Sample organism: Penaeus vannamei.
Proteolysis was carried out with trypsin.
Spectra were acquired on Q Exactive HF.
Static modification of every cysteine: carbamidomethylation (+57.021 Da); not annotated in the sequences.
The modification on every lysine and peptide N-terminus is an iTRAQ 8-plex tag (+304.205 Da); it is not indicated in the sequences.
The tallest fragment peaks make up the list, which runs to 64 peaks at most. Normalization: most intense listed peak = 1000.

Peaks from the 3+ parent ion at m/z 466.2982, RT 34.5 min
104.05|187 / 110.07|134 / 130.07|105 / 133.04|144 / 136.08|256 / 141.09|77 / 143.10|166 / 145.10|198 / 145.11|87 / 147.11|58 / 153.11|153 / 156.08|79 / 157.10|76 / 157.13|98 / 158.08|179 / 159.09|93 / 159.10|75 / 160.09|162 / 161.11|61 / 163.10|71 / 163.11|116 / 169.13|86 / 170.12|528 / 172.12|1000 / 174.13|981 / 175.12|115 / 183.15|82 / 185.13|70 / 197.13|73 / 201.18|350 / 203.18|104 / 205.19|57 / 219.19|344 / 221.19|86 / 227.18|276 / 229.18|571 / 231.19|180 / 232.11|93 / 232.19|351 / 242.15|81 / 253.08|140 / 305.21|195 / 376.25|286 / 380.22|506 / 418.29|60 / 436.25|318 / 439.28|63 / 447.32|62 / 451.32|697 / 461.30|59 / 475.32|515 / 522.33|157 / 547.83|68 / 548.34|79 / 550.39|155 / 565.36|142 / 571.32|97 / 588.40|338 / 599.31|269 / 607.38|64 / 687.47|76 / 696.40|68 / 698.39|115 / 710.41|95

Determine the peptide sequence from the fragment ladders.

Taking the precursor at m/z 466.2982 with its charge of 3+, we get a neutral mass of 1395.873 Da.

Reading from the C-terminal end, the y series starts at water plus a proton (19.018):
y1 451.32: +432.30 = K(+304.21)
y2 550.39: +99.07 = V
y3 710.41: +160.02 = C(+57.02)
From: last y ion; to: whole peptide (MH+); difference: 686.47 = an unread stretch

b fragments, read from the N-terminus, starting with one proton (1.007):
b1 376.25: +375.24 = A with the terminal +304.21
b2 475.32: +99.07 = V
b3 588.40: +113.08 = L/I
b4 687.47: +99.07 = V
From the final b ion to the whole peptide (MH+ minus water): 691.40 = an unread stretch

With a calculated mass of 1395.873 Da, AVIVCVK is the matched peptide. The ladders do not distinguish L from I.

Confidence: high
Peak assignments: 133.04 -> imm C(cam), 305.21 -> cleaved tag, 376.25 -> b1, 447.32 -> a2, 451.32 -> y1, 475.32 -> b2, 550.39 -> y2, 588.40 -> b3, 687.47 -> b4, 710.41 -> y3